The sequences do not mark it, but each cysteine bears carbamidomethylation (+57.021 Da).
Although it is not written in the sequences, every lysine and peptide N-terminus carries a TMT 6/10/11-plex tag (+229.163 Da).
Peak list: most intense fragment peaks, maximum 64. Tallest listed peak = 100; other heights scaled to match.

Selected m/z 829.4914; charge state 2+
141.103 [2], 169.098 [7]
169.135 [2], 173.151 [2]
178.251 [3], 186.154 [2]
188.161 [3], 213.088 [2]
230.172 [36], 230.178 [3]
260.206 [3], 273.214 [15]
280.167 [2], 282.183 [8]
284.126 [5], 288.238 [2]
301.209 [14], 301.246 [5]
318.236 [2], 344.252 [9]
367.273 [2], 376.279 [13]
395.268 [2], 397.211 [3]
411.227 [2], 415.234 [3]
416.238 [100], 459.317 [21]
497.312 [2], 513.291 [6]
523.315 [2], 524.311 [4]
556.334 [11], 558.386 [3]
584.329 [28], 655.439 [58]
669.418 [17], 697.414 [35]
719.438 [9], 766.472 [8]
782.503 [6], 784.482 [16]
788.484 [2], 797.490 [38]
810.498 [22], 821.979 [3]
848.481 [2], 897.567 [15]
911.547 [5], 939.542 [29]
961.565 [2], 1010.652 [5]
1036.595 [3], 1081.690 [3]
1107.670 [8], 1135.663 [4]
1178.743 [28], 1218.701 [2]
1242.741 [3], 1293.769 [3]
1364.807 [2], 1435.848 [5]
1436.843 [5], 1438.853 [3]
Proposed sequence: ADPAIIEPVM[+15.9949]K
Match probability: 99%
Mods: oxidation on M10
Molecular formula: C69[13C]8H130N14[15N]2O21S
Theoretical neutral mass: 1656.9526 Da
Precursor mass error: +9.4 ppm
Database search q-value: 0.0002
Taxon: Desulfitobacterium hafniense
Measured neutral mass: 1656.968 Da
Order taken from the database: none
Ions assigned:
141.103 int PA-CO
169.098 int PA
213.088 int DP
230.172 cleaved tag
273.214 a1
282.183 int PAI
284.126 int DPA
301.209 b1
376.279 y1
395.268 int PAII
397.211 int DPAI
416.238 b2
459.317 y2-CH4SO
513.291 b3
523.315 y2
524.311 int PAIIE
556.334 a4
558.386 y3-CH4SO
584.329 b4
655.439 y4-CH4SO
669.418 a5
697.414 b5
719.438 y4
782.503 a6
784.482 y5-CH4SO
797.490 prec-CH4SO 2+
810.498 b6
848.481 y5
897.567 y6-CH4SO
911.547 a7
939.542 b7
961.565 y6
1010.652 y7-CH4SO
1036.595 b8
1081.690 y8-CH4SO
1107.670 a9
1135.663 b9
1178.743 y9-CH4SO
1218.701 b10-CH4SO
1242.741 y9
1293.769 y10-CH4SO

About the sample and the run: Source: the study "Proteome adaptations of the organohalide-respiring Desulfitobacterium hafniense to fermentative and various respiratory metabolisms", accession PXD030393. Sample origin: Desulfitobacterium hafniense DCB-2. Conditions of this sample: strain: DCB-2; material: cells; extract: OFF-Gel peptide fraction; fraction: 02. The enzyme used for digestion was trypsin. Setup: Orbitrap Fusion Lumos, HCD.